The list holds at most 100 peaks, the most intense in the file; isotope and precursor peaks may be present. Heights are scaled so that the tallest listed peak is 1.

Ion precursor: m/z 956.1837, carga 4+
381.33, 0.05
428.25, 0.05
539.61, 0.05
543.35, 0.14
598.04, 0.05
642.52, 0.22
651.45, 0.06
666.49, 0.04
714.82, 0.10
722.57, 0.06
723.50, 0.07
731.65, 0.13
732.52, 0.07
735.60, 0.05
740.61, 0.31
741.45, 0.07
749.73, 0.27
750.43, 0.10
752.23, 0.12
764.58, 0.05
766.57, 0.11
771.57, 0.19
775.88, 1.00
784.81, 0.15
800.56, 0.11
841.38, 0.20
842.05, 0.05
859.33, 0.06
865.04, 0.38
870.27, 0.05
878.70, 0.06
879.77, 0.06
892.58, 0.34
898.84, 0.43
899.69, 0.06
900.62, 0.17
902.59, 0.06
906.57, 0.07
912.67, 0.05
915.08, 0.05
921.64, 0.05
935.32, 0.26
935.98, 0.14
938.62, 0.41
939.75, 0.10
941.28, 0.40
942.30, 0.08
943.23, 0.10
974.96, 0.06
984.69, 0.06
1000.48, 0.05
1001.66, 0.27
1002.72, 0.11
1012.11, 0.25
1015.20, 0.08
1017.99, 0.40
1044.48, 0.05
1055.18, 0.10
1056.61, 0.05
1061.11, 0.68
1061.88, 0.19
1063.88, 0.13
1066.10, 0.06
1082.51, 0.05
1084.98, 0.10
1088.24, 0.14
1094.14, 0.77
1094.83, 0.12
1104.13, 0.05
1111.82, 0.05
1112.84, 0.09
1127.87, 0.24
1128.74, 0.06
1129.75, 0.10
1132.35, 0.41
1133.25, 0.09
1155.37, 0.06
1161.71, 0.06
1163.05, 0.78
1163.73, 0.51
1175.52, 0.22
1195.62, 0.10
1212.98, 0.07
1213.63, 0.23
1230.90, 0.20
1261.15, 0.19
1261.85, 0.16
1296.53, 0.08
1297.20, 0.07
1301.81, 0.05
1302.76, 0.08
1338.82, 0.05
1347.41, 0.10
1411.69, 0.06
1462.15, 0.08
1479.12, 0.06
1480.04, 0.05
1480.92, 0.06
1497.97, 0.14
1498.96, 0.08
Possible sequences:
* GHDDDSSSK(+8.01)EEPAK(+8.01)EEAPAEQAPVATQTEEVDENR(+10.01) [near certain, 99%]
Mods: a heavy SILAC label on K9, a heavy SILAC label on K14 and a heavy SILAC label on R35
Elemental formula: C135[13C]18H239N37[15N]8O68
Calculated monoisotopic mass: 3820.6994 Da
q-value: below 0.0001
Protein: Dihydrolipoyllysine-residue acetyltransferase component of pyruvate dehydrogenase complex (pdhC, Q59821)
Residues: 88-122
Species: Staphylococcus aureus
Observed mass: 3820.706 Da
Assigned peaks: y3 +ENR(+10.01) 428.25; y4 +D 543.35; y5 +V 642.52; y6 +E 771.57; y7 +E 900.62; y8 +T 1001.66; y9 +Q 1129.75; y11 +AT 1301.81; y11 2+ 651.45; y13 +PV 1497.97; y13 2+ 749.73; b11 1195.62; b14 2+ +PAK(+8.01) 750.43; b17 2+ +EEA 915.08; b20 2+ +PAE 1063.88; b21 2+ +Q 1127.87; b22 2+ +A 1163.05; b22 3+ 775.88; b24 2+ +PV 1261.15; b24 3+ 841.38; b25 3+ +A 865.04; b26 2+ +T 1347.41; b26 3+ 898.84; b27 3+ +Q 941.28; b28 2+ +T 1462.15; b29 3+ +E 1017.99; b30 3+ +E 1061.11; b31 3+ +V 1094.14; b32 3+ +D 1132.35; b33 3+ +E 1175.52; y13-NH3 1480.92; b34 3+ or y10-NH3 1213.63; y8 isotope 1002.72; y13 isotope 1498.96

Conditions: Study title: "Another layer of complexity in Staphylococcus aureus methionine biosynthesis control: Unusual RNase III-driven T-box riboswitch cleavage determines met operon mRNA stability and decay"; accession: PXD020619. The sample derives from Staphylococcus aureus subsp. aureus str. Newman. The digest was prepared with trypsin. How were the ions fragmented? By CID. Low-resolution MS/MS; allow 0.5 m/z on fragment masses.